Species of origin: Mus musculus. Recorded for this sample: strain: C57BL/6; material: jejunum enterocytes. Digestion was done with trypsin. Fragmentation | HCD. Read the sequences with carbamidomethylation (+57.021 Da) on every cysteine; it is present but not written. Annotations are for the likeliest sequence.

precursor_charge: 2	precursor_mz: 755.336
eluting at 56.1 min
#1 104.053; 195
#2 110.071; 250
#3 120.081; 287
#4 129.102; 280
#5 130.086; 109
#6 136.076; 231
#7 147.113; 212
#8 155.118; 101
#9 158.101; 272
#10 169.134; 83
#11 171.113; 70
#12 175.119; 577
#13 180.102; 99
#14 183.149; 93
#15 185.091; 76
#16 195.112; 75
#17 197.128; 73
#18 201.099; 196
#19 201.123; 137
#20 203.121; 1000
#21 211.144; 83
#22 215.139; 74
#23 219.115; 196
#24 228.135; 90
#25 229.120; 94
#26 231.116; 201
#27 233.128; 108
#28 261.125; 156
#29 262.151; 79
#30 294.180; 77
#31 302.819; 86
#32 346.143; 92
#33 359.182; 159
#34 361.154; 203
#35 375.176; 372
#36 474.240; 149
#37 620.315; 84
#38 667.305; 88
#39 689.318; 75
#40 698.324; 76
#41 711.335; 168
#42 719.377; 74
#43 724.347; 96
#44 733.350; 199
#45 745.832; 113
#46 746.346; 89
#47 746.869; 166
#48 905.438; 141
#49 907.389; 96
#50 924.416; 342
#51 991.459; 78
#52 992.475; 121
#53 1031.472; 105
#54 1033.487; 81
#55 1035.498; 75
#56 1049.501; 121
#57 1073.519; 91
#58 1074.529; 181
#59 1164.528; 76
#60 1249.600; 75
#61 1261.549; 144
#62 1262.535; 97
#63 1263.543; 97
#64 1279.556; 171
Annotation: 175.119 (y(1)+ +R), 620.315 (y(4)+ +QVW[Dioxidation]), 719.377 (y(5)+ +V), 992.475 (y(8)+ +SGE), 1049.501 (y(9)+ +G), 1164.528 (y(10)+ +D), 1279.556 (y(11)+ +D), 231.116 (b(2)+ +MV), 346.143 (b(3)+ +D), 375.176 (y(2)-H2O+), 1261.549 (y(11)-H2O+), 1262.535 (y(11)-NH3+), 203.121 (a(2)+), 104.053 (imm M), 1263.543 (y(11)-NH3+ isotope)
First choice: MVDDGSGEVQVW[Dioxidation]R - 0.85
PTMs: dioxidation on W12 | Calculated monoisotopic mass: 1508.6566 Da | Share of listed intensity explained: 34% | Cleavages seen: 7 of 12 | Measured neutral mass: 1508.657 Da